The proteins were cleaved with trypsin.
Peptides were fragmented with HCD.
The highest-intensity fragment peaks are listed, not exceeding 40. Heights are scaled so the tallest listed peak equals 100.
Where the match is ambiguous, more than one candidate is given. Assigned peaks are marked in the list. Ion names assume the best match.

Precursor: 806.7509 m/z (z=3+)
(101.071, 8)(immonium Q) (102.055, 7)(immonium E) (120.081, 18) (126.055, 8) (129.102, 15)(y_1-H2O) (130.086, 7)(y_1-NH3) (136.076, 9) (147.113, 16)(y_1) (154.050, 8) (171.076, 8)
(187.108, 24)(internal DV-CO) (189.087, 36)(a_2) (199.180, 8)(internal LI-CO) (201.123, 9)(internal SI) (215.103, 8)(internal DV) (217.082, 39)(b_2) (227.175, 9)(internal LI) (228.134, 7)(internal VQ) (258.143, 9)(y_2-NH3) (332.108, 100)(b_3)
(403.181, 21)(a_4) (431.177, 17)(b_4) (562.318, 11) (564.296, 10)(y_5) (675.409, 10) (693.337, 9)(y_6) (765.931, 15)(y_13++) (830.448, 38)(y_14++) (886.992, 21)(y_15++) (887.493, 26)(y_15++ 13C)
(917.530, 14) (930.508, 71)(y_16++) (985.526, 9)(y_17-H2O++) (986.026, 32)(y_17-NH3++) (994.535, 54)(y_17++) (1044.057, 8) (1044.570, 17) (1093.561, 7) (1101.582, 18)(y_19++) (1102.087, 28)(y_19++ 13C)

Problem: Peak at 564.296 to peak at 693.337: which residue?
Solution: It works out to 129.041, which fits glutamate (E) (residue mass 129.043).

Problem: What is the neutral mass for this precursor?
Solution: First m/z − 1.00728, then × 3: 2417.231 Da.

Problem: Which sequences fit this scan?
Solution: {"SEDVQSIEVQVRELIESTTQK": "confident"}